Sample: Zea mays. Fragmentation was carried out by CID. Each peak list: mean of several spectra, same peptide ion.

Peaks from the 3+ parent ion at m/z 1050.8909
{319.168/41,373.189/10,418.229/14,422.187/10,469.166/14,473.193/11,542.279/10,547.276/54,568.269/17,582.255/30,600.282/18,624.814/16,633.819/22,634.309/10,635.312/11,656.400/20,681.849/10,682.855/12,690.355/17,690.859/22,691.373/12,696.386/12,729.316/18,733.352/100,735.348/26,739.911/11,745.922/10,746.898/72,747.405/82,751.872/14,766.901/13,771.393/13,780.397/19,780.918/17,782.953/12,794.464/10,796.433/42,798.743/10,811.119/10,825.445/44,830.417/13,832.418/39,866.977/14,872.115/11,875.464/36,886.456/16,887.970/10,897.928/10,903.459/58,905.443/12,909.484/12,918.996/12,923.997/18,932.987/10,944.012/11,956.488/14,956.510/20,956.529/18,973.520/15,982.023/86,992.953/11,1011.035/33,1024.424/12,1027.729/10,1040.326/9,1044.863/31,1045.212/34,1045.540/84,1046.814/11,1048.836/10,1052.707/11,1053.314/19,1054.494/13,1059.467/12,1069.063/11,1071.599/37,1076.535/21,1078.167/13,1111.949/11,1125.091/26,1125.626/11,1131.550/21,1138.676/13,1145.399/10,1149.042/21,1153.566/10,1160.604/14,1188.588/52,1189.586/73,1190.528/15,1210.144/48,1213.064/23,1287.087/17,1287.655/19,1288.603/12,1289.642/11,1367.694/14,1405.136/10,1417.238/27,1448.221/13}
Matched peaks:
319.17	y3+
418.23	y4+
547.28	y5+
733.35	y6+
832.42	y7+
903.46	y8+
1131.55	y10+
1188.59	y11+
1287.66	y12+
751.87	y14++
780.40	y15++
886.46	y17++
600.28	b5+
1153.57	b10+
633.82	b11++
690.36	b12++
746.90	b13++
796.43	b14++
875.46	b16++
982.02	b18++
635.31	y12-H2O++
771.39	y15-H2O++
582.26	b5-H2O+
568.27	b10-H2O++
624.81	b11-H2O++
681.85	b12-NH3++
924.00	b17-NH3++
973.52	b18-NH3++
1044.86	prec-H2O+++
1045.21	prec-NH3+++
690.86	b12++ isotope
691.37	b12++ 2nd isotope
747.41	b13++ isotope
1045.54	prec-NH3+++ isotope
1189.59	y11+ isotope
Best hit: SLDFHPVQQTILLVGTNVGDIAVWEVGSR (99%)
Calculated monoisotopic mass: 3149.6509 Da | Matched intensity: 55%